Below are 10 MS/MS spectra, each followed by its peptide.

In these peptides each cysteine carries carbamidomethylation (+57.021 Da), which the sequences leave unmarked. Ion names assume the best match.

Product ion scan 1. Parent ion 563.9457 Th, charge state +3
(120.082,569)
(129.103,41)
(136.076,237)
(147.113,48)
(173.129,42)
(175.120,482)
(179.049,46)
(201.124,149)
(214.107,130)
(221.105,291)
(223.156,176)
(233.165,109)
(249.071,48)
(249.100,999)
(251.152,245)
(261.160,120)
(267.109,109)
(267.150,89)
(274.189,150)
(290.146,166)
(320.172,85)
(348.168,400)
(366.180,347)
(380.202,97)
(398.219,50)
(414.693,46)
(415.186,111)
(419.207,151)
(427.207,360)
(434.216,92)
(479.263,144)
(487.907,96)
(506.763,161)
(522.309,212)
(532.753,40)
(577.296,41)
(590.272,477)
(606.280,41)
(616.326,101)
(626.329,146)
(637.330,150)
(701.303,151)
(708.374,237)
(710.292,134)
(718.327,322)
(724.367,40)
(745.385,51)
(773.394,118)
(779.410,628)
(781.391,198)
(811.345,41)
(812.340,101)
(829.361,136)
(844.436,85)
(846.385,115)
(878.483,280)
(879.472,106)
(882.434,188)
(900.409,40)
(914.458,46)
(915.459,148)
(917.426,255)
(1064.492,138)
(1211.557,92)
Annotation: 175.12 = y1, 290.15 = y2, 427.21 = y3, 214.11 = y3 2+, 590.27 = y4, 718.33 = y5, 846.39 = y6, 917.43 = y7, 1064.49 = y8, 532.75 = y8 2+, 1211.56 = y9, 606.28 = y9 2+, 487.91 = y11 3+, 366.18 = b3, 479.26 = b4, 626.33 = b5, 773.39 = b6, 844.44 = b7, 701.30 = y5-NH3, 829.36 = y6-NH3, 414.69 = y6-H2O 2+, 415.19 = y6-NH3 2+, 900.41 = y7-NH3, 348.17 = b3-H2O, 201.12 = a2, 223.16 = int HL-CO, 233.17 = int LF-CO, 249.10 = int EH-H2O, 251.15 = int HL, 261.16 = int LF, 267.11 = int EH, 398.22 = int HLF, 120.08 = imm(F), 136.08 = imm(Y)
Putative peptide: VEHLFFAQQYHDR
Estimated confidence: confident, 99%
Calculated mass: 1688.8059 Da
Backbone bonds with an ion: 11 of 12
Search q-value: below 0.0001
Measured neutral mass: 1688.815 Da

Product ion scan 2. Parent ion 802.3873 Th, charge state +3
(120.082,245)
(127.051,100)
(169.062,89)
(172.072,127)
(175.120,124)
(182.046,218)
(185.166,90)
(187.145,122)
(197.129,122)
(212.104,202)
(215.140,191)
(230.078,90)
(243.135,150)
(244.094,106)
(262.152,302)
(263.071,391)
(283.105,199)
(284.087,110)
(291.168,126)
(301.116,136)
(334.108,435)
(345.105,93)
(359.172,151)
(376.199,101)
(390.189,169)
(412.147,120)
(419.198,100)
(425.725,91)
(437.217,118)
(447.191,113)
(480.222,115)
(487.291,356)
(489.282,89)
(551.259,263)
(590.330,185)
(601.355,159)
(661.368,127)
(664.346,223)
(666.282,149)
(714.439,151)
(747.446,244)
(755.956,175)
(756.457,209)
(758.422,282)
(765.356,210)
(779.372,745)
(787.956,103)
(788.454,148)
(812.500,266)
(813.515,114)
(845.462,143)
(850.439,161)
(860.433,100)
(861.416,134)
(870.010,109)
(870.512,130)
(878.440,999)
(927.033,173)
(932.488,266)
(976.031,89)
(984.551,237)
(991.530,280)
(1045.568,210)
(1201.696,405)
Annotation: 291.17 = y3, 487.29 = y5, 878.44 = y8, 263.07 = b2, 334.11 = b3, 447.19 = b4, 419.20 = a4, 120.08 = imm(F)
Putative peptide: DM(+15.99)AIIAMGIEIESHEFDPVGSK
Estimated confidence: probable, 90%
Calculated mass: 2404.1290 Da
Backbone bonds with an ion: 6 of 21
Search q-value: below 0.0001
From protein: Glutathione S-transferase F6 (GSTF6, P42760)
Measured neutral mass: 2404.140 Da

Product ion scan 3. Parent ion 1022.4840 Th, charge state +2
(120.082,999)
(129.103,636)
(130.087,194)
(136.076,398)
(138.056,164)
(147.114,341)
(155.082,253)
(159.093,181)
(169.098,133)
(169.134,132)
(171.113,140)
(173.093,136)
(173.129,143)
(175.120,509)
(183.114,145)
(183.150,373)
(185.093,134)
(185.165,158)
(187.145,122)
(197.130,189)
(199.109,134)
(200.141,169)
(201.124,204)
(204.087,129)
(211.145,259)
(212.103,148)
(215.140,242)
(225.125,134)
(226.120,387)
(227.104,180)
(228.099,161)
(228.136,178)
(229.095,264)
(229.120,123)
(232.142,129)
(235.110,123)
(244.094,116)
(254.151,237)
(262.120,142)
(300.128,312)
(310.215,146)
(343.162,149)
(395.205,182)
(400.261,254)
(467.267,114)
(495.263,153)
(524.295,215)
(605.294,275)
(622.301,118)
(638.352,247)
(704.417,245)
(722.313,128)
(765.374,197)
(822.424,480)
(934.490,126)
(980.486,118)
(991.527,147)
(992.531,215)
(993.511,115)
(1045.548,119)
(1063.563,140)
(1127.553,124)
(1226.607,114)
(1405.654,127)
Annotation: 175.12 = y1, 232.14 = y2, 395.21 = y3, 704.42 = y6, 980.49 = y8, 1127.55 = y9, 1405.65 = y11, 173.09 = b2, 1063.56 = y9-CH4SO, 155.08 = b2-H2O, 226.12 = b3-H2O, 310.22 = int PIV, 120.08 = imm(F), 136.08 = imm(Y)
Putative peptide: ATAFTFDYFM(+15.99)EPIVYGR
Estimated confidence: confident, 99%
Calculated mass: 2042.9448 Da
Backbone bonds with an ion: 8 of 16
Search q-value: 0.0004
Measured neutral mass: 2042.953 Da

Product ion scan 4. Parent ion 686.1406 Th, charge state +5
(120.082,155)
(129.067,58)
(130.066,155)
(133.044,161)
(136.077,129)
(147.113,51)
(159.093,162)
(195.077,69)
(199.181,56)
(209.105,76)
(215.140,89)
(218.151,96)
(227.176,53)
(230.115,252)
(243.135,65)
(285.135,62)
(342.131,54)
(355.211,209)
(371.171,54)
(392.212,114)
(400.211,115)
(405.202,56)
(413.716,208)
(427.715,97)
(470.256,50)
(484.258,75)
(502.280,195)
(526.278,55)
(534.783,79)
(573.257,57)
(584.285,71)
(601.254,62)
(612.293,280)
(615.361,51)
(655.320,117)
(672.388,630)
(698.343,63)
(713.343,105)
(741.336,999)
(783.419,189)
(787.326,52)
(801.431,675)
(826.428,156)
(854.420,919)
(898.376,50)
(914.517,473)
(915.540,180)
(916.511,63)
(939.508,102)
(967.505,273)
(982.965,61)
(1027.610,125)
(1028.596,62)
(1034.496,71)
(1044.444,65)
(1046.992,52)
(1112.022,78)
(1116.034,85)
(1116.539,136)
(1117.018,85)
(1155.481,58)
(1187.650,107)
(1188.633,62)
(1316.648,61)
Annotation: 147.11 = y1, 218.15 = y2, 355.21 = y3, 502.28 = y4, 615.36 = y5, 672.39 = y6, 801.43 = y7, 914.52 = y8, 1034.50 = y17 2+, 1116.03 = y18 2+, 400.21 = b3, 612.29 = b5, 741.34 = b6, 371.17 = b6 2+, 854.42 = b7, 427.72 = b7 2+, 967.51 = b8, 484.26 = b8 2+, 534.78 = b9 2+, 783.42 = y7-H2O, 392.21 = y7-H2O 2+, 982.97 = b16-H2O 2+, 1046.99 = b17-H2O 2+, 1112.02 = b18-NH3 2+, 713.34 = a6, 826.43 = a7, 939.51 = a8, 199.18 = int IL-CO, 209.11 = int HA, 215.14 = int LT, 227.18 = int IL, 230.12 = int TQ, 243.14 = int EI, 285.14 = int FH, 342.13 = int PDE, 120.08 = imm(F), 133.04 = imm(C(cam)), 136.08 = imm(Y), 159.09 = imm(W), 1116.54 = y18 2+ iso1
Putative peptide: GWRPDEILTQYGGHWWQECLLEGLFHAK
Estimated confidence: confident, 99%
Calculated mass: 3425.6404 Da
Backbone bonds with an ion: 16 of 27
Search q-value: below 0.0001
Measured neutral mass: 3425.667 Da

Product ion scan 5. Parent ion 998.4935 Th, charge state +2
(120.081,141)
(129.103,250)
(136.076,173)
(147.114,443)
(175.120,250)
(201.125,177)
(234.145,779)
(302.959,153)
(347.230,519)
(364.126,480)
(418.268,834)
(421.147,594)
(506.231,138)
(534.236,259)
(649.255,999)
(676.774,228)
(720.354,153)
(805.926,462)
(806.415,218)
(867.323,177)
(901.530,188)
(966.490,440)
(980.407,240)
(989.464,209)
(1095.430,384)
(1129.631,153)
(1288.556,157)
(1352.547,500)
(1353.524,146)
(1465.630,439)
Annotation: 147.11 = y1, 234.15 = y2, 347.23 = y3, 418.27 = y4, 901.53 = y8, 1129.63 = y10, 364.13 = b3, 421.15 = b4, 534.24 = b5, 649.26 = b6, 867.32 = b8, 980.41 = b9, 1095.43 = b10, 1352.55 = b12, 676.77 = b12 2+, 1465.63 = b13, 129.10 = y1-H2O, 966.49 = precursor-CH4SO 2+, 989.46 = precursor-H2O 2+, 201.13 = int LS
Putative peptide: (-17.03)-QDHGLDM(+15.99)ALDQELIALSK
Estimated confidence: confident, 99%
Calculated mass: 1994.9619 Da
Backbone bonds with an ion: 13 of 17
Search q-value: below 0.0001
Measured neutral mass: 1994.972 Da

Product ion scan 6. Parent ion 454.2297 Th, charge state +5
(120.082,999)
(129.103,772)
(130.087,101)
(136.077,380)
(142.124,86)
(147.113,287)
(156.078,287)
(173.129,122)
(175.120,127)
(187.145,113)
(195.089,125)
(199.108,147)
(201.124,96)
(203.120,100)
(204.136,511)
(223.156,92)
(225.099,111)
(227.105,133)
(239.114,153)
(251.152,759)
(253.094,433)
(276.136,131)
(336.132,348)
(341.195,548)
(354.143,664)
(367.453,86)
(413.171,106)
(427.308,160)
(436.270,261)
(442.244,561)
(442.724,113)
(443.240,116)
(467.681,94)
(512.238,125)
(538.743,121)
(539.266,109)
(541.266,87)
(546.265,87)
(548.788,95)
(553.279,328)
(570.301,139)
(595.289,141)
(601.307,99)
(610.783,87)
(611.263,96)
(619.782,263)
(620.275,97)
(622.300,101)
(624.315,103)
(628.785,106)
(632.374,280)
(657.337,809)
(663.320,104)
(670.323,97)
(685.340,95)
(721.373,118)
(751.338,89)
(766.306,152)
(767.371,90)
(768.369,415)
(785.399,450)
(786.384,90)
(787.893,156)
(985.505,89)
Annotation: 147.11 = y1, 204.14 = y2, 341.20 = y3, 442.24 = y4, 570.30 = y5, 657.34 = y6, 785.40 = y7, 985.51 = y9, 787.89 = y14 2+, 685.34 = b12 2+, 129.10 = y1-H2O, 130.09 = y1-NH3, 553.28 = y5-NH3, 767.37 = y7-H2O, 768.37 = y7-NH3, 622.30 = y11-NH3 2+, 546.27 = b5-H2O, 187.15 = a2, 173.13 = int SL-CO, 195.09 = int HG, 199.11 = int PE-CO, 201.12 = int SL, 225.10 = int DH-CO, 227.11 = int PE, 239.11 = int TH, 253.09 = int DH, 276.14 = int FQ, 336.13 = int TDH-H2O, 354.14 = int TDH, 413.17 = int PEAD, 541.27 = int PEADK, 120.08 = imm(F)
Putative peptide: ITDHPEADKFQSLQSQTHGK
Estimated confidence: probable, 90%
Calculated mass: 2266.0978 Da
Backbone bonds with an ion: 10 of 19
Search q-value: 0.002
Measured neutral mass: 2266.112 Da

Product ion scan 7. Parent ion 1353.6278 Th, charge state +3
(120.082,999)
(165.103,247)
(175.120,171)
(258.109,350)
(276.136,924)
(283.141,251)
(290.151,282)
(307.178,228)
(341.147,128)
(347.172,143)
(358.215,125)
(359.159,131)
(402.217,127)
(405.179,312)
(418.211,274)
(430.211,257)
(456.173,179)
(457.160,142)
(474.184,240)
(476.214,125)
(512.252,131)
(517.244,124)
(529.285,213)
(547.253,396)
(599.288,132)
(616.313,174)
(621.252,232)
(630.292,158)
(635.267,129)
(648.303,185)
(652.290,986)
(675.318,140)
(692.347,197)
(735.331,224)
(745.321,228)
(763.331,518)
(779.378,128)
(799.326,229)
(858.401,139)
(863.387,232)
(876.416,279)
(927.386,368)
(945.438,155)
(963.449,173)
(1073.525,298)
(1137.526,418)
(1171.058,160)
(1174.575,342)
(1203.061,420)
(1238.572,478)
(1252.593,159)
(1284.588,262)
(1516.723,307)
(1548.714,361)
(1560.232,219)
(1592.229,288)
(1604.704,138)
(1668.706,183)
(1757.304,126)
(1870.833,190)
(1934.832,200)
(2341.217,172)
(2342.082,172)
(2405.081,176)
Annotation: 175.12 = y1, 652.29 = y5, 799.33 = y6, 927.39 = y8, 1137.53 = y10, 1238.57 = y11, 1668.71 = y15, 2405.08 = y21, 1203.06 = y21 2+, 1284.59 = y22 2+, 1548.71 = y27 2+, 1592.23 = y28 2+, 290.15 = b3, 418.21 = b4, 547.25 = b5, 648.30 = b6, 763.33 = b7, 876.42 = b8, 963.45 = b9, 635.27 = y5-NH3, 863.39 = y8-CH4SO, 1073.53 = y10-CH4SO, 1174.58 = y11-CH4SO, 1604.70 = y15-CH4SO, 1171.06 = y21-CH4SO 2+, 1252.59 = y22-CH4SO 2+, 1516.72 = y27-CH4SO 2+, 1560.23 = y28-CH4SO 2+, 630.29 = b6-H2O, 745.32 = b7-H2O, 858.40 = b8-H2O, 945.44 = b9-H2O, 735.33 = a7, 258.11 = int QE, 276.14 = int FQ, 283.14 = int PAN, 341.15 = int QET-H2O, 347.17 = int AFQ, 358.22 = int PLF, 359.16 = int QET, 405.18 = int FQE, 430.21 = int PANF, 474.18 = int QETD, 476.21 = int AFQE, 692.35 = int PANFVY, 120.08 = imm(F)
Putative peptide: AAFQETDISPANFVYPLFIHEGEEDTPIGAM(+15.99)PGCYR
Estimated confidence: probable, 90%
Calculated mass: 4057.8503 Da
Backbone bonds with an ion: 16 of 35
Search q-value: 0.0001
From protein: Delta-aminolevulinic acid dehydratase 1, chloroplastic (HEMB1, Q9SFH9)
Measured neutral mass: 4057.862 Da

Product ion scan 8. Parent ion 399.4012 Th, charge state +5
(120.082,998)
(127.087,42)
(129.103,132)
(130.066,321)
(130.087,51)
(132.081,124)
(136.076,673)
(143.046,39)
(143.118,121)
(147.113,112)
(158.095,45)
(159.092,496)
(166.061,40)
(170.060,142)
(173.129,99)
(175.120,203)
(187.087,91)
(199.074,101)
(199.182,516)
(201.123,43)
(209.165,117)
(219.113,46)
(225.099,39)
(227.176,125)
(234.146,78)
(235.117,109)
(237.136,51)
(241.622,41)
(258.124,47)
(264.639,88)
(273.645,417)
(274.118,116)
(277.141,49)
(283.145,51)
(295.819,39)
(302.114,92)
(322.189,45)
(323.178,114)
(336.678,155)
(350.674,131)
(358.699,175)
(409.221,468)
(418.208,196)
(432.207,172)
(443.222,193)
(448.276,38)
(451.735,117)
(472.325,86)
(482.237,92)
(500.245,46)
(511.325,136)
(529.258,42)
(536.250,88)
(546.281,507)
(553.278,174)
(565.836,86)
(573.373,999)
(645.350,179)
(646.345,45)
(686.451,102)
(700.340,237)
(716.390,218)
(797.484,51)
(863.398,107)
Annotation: 175.12 = y1, 322.19 = y2, 409.22 = y3, 546.28 = y4, 273.65 = y4 2+, 645.35 = y5, 323.18 = y5 2+, 716.39 = y6, 358.70 = y6 2+, 451.74 = y7 2+, 482.24 = b4, 241.62 = b4 2+, 553.28 = b5, 277.14 = b5 2+, 700.34 = b6, 350.67 = b6 2+, 863.40 = b7, 432.21 = b7 2+, 158.10 = y1-NH3, 529.26 = y4-NH3, 264.64 = y4-H2O 2+, 443.22 = y7-NH3 2+, 500.25 = y8-H2O 2+, 536.25 = b5-NH3, 219.11 = int AF, 225.10 = int HS, 237.14 = int VH, 258.12 = int WA, 274.12 = int DW-CO, 302.11 = int DW, 120.08 = imm(F), 136.08 = imm(Y), 159.09 = imm(W)
Putative peptide: KSEHAFYLDWAVHSFR
Estimated confidence: confident, 99%
Calculated mass: 1991.9642 Da
Backbone bonds with an ion: 11 of 15
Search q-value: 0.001
Measured neutral mass: 1991.970 Da

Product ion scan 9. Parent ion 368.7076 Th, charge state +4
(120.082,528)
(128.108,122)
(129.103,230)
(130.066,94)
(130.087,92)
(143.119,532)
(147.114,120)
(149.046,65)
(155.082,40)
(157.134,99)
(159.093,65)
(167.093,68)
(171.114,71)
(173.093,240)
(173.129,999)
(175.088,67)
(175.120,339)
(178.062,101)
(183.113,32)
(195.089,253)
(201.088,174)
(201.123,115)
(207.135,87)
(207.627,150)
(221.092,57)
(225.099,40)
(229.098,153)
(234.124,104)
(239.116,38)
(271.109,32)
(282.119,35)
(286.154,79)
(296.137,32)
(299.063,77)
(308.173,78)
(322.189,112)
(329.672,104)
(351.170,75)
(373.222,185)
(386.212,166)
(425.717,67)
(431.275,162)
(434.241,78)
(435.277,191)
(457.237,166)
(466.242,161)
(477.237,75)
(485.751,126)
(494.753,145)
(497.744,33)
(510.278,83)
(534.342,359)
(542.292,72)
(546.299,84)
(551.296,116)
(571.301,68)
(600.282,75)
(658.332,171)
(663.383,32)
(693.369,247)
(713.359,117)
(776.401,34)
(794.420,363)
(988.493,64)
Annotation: 175.12 = y1, 431.28 = y3, 546.30 = y4, 693.37 = y5, 794.42 = y6, 466.24 = y7 2+, 988.49 = y8, 494.75 = y8 2+, 551.30 = y9 2+, 201.12 = b2, 207.63 = y3-NH3 2+, 776.40 = y6-H2O, 457.24 = y7-H2O 2+, 485.75 = y8-H2O 2+, 542.29 = y9-H2O 2+, 183.11 = b2-H2O, 173.13 = a2, 143.12 = int IG-CO, 167.09 = int GH-CO, 171.11 = int IG, 195.09 = int GH, 239.12 = int HT, 296.14 = int GHT, 308.17 = int IGH, 120.08 = imm(F)
Putative peptide: SIGLIGHTFDQKR
Estimated confidence: confident, 99%
Calculated mass: 1470.7943 Da
Backbone bonds with an ion: 9 of 12
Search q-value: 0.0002
Measured neutral mass: 1470.801 Da

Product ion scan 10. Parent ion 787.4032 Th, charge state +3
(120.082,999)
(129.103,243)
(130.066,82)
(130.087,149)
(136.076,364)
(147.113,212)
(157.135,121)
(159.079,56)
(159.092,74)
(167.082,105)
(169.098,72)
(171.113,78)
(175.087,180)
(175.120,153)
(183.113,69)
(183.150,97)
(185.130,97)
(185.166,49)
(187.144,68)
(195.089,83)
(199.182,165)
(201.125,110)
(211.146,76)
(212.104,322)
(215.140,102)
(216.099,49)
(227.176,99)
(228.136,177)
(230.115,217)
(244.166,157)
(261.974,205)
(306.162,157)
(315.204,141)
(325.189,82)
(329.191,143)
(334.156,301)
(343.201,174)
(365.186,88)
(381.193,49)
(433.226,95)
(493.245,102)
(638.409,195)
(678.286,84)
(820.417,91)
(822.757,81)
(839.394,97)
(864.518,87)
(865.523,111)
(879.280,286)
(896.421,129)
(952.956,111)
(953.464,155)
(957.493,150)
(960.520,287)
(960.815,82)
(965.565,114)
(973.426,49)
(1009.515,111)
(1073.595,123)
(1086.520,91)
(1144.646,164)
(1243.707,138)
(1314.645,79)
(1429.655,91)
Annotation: 147.11 = y1, 365.19 = y3, 493.25 = y4, 820.42 = y7, 957.49 = y8, 1086.52 = y9, 1314.65 = y11, 1429.66 = y12, 839.39 = y14 2+, 896.42 = y15 2+, 952.96 = y16 2+, 1009.52 = y17 2+, 159.08 = b2, 230.12 = b3, 343.20 = b4, 129.10 = y1-H2O, 130.09 = y1-NH3, 212.10 = b3-H2O, 325.19 = b4-H2O, 315.20 = a4, 120.08 = imm(F), 953.46 = y16 2+ iso1
Putative peptide: ASAIILNTFDDLEHDVIQSMK
Estimated confidence: confident, 99%
Calculated mass: 2359.1730 Da
Backbone bonds with an ion: 14 of 20
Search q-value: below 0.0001
Measured neutral mass: 2359.188 Da

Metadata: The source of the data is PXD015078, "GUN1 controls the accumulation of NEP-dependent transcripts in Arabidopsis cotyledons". The material is from Arabidopsis thaliana. Soluble protein extracts from 6-day-old seedlings grown on plates with or without the plastid translation inhibitor lincomycin were analysed by DDA proteomics to find chloroplast transit peptide fragments. Wild type and gun1 mutants were compared; the runs here are wild type (Col-0) only. Soluble proteins from ground 6 DAS seedlings in HEPES buffer, short SDS-PAGE, in-gel trypsin digestion; nanoLC on a 40 cm C18 column, 60 min gradient, Q Exactive HF DDA (top 30). The protease here was trypsin.